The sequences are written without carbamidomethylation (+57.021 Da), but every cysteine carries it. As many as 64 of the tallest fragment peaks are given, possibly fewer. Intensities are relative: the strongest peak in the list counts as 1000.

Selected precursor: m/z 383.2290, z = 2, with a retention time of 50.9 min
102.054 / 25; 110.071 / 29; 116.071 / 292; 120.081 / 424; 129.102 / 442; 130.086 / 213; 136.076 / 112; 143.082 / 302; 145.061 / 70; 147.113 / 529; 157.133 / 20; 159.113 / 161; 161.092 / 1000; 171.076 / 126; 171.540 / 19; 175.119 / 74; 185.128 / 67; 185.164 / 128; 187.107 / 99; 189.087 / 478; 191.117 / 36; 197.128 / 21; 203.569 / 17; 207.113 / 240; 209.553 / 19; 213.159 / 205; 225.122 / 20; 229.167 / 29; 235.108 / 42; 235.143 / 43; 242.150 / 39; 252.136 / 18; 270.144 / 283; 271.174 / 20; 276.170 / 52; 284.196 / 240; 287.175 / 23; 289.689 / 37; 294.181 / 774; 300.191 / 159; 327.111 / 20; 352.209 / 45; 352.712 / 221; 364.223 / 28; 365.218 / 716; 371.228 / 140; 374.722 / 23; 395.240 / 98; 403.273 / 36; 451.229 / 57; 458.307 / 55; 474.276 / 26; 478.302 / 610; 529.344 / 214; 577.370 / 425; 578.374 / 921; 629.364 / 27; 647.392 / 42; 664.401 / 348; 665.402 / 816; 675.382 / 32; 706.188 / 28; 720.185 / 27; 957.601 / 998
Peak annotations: 161.09 -> a2 | 294.18 -> y2 | 365.22 -> y3 | 478.30 -> y4 | 147.11 -> y1 | 189.09 -> b2 | 129.10 -> y1-H2O | 577.37 -> y5 | 120.08 -> Imm-F | 664.40 -> y6 | 270.14 -> b3-H2O | 284.20 -> internal-VLA | 130.09 -> y1-NH3 | 213.16 -> internal-VL | 159.11 -> internal-SV-CO | 300.19 -> internal-SVL | 371.23 -> internal-SVLA | 185.16 -> internal-VL-CO | 171.08 -> b2-H2O | 187.11 -> internal-SV | 185.13 -> internal-LA | 276.17 -> y2-H2O | 157.13 -> internal-LA-CO
Proposed peptide: TSVLAFK
Reliability: 99%
Molecular formula: C36H60N8O10
Monoisotopic mass: 764.4432 Da
Bond coverage: 6 of 6
Protein: Dynein-1, subspecies f (Dhc98D, Q9VAV5)
Position in protein: 919-925
Species: Drosophila melanogaster

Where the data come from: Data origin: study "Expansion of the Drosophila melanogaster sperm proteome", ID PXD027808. Sample species: Drosophila melanogaster. Proteomic analysis of sperm isolated from seminal vesicles of Drosophila melanogaster males to expand the sperm proteome. Sperm came from 7-day-old virgin and mated males, about 300 males pooled per replicate, with two biological replicates per condition planned. Digested with trypsin. Recorded on Q Exactive.